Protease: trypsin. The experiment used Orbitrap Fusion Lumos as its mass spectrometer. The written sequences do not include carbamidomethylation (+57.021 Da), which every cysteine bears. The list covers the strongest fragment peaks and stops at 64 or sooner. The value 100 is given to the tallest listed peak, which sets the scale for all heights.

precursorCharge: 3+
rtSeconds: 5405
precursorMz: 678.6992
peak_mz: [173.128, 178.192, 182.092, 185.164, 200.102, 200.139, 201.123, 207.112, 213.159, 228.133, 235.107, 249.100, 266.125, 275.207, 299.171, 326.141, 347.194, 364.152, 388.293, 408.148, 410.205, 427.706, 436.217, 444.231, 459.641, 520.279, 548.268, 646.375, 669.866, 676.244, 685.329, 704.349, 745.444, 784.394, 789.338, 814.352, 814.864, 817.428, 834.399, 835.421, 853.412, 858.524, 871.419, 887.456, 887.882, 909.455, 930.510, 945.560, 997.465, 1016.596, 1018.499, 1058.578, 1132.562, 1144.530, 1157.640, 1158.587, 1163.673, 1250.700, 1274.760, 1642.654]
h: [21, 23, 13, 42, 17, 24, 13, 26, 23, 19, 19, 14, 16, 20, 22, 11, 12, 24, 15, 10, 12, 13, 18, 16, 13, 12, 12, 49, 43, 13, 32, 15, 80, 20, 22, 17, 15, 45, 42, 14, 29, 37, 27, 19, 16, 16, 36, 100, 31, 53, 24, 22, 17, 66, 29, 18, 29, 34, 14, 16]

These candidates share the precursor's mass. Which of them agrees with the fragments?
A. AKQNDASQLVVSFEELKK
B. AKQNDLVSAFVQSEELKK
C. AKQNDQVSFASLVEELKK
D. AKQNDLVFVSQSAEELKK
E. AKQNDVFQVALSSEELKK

C, sequence AKQNDQVSFASLVEELKK. b and y ion matches: 4 for A, 4 for B, 15 for C, 4 for D and 4 for E.

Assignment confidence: 0.99
Assignments: 275.207 (y2), 388.293 (y3), 646.375 (y5), 745.444 (y6), 858.524 (y7), 945.560 (y8), 1016.596 (y9), 1163.673 (y10), 1250.700 (y11), 200.139 (b2), 685.329 (b6), 784.394 (b7), 871.419 (b8), 436.217 (b8^2), 1018.499 (b9), 909.455 (y16-17^2), 853.412 (b8-18), 427.706 (b8-17^2), 173.128 (internal SL-28), 185.164 (internal LV-28), 201.123 (internal SL), 207.112 (internal SF-28), 213.159 (internal LV), 228.133 (internal QV), 235.107 (internal SF)
Further peaks fit a co-eluting peptide: QAVQILDELAEK, 2+, precursor 678.87. Ions: 200.102 (b2), 299.171 (b3), 347.194 (y3), 704.349 (y6), 817.428 (y7), 930.510 (y8), 1058.578 (y9), 1157.640 (y10)